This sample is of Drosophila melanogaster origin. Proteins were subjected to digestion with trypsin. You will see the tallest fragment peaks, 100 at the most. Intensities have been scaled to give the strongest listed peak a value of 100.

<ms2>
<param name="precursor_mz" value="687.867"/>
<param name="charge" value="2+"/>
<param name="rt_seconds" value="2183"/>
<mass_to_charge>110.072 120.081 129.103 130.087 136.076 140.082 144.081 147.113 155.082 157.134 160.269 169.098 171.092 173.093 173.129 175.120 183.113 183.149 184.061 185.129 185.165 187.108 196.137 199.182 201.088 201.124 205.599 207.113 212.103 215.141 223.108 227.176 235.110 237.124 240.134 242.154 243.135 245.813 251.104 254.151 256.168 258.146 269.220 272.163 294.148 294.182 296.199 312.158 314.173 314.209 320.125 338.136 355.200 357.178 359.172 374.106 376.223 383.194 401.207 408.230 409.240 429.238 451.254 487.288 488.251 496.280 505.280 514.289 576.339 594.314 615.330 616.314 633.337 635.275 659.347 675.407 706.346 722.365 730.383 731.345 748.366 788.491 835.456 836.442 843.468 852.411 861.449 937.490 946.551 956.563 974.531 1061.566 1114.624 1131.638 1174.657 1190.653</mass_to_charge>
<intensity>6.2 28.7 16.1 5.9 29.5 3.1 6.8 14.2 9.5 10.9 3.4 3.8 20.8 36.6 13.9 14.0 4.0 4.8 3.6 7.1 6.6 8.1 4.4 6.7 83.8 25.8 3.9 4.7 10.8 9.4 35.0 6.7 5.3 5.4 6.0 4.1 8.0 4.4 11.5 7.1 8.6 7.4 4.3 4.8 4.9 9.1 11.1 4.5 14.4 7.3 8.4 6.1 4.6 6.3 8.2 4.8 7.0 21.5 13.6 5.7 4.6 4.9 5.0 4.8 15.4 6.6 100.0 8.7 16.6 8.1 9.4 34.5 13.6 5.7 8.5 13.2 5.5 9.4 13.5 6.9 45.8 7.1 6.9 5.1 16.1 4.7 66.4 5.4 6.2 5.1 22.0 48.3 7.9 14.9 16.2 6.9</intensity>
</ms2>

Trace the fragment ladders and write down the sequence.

Precursor at m/z 687.867 and 2+, hence neutral mass 1373.719 Da.

In the y series, reading runs from the C-terminus and begins at water plus a proton (19.018):
y1 147.113: +128.095 = K
y2 294.182: +147.069 = F
y3 408.230: +114.048 = N
y4 505.280: +97.050 = P
y5 633.337: +128.057 = Q
y6 748.366: +115.029 = D
y7 861.449: +113.083 = L/I
y8 974.531: +113.082 = L/I
y9 1061.566: +87.035 = S
y10 1174.657: +113.091 = L/I
The gap from the last y ion to the whole peptide (MH+) is 200.07, which corresponds to possibly A + E, or C + P

Beginning at a proton (1.007), read the b ions from the N-terminus:
b2 201.088: +200.081 = possibly A + E, or C + P
b3 314.173: +113.085 = L/I
b4 401.207: +87.034 = S
b5 514.289: +113.082 = L/I

These steps get as far as (200.081 Da)LSLLDQPNFK, leaving the gaps open. L = Leu or Ile.

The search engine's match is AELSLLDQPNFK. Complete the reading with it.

AE accounts for the 200.081 gap (calc. 200.080).
The whole peptide comes to 1373.719 Da, against 1373.719 measured.

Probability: 99%
Ion assignments:
120.081 imm(F)
129.103 y1-H2O
130.087 y1-NH3
147.113 y1
173.093 a2
199.182 internal LL-CO
201.088 b2
212.103 internal PN
215.141 internal EL-CO
227.176 internal LL
243.135 internal EL
294.182 y2
296.199 internal LSL-H2O
314.173 b3
314.209 internal LSL
357.178 internal LDQ
359.172 internal PNF
383.194 b4-H2O
401.207 b4
408.230 y3
429.238 internal SLLD
488.251 y4-NH3
496.280 b5-H2O
505.280 y4
514.289 b5
616.314 y5-NH3
633.337 y5
731.345 y6-NH3
748.366 y6
861.449 y7
974.531 y8
1061.566 y9
1174.657 y10
Likely co-fragmented peptide: VTTM[Oxidation]DAELEFAIQSTTTGK/3 at m/z 687.00, with b2 201.124, y6 594.314, b6 635.275, y7 722.365, y8 835.456